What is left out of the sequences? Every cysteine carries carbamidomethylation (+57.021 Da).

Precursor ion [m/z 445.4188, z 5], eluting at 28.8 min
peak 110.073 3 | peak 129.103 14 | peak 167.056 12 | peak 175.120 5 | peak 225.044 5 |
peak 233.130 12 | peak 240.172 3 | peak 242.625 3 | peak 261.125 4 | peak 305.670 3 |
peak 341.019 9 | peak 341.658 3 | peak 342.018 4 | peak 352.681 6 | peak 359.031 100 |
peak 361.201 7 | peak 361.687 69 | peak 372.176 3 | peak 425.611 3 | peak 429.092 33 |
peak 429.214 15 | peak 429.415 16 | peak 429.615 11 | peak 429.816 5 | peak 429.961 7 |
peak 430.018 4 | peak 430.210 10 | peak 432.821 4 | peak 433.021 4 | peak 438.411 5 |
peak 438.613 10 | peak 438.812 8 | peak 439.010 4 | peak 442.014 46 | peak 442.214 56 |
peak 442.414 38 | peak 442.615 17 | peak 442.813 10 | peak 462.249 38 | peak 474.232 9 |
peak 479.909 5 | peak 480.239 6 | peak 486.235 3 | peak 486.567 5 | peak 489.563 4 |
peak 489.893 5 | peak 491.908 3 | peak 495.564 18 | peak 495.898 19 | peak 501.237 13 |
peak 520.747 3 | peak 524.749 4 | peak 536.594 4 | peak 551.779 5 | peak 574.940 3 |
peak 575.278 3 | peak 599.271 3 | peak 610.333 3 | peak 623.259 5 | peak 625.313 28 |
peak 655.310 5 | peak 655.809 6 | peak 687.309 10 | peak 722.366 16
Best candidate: KKEDDM(+15.99)ETKKDHPYTWR (secure, 99%)
Modifications: oxidation on M6
Molecular formula: C96H147N27O32S
Theoretical neutral mass: 2222.0426 Da
Error: +6.7 ppm
Backbone bonds with an ion: 9 of 16
Species: Homo sapiens
Observed mass: 2222.058 Da
Residues the ladder does not order: E3-D4, M6-K9, K10-H12
Peak assignments:
361.687 → y5^2+
442.214 → parent-NH3^5+ M+1
442.014 → parent-NH3^5+
462.249 → y3
442.414 → parent-NH3^5+ M+2
625.313 → y4
442.615 → parent-NH3^5+ M+3
722.366 → y5
129.103 → b2^2+
501.237 → b12^3+
361.201 → y2
352.681 → y5-H2O^2+
551.779 → y8^2+
175.120 → y1
536.594 → y12^3+
575.278 → y13^3+ M+1
599.271 → b5-NH3
242.625 → b4-NH3^2+
110.073 → imm H
240.172 → b2-NH3
574.940 → y13^3+

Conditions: The sample under study is from Homo sapiens. Proteins were subjected to digestion with trypsin. Fragmented by HCD.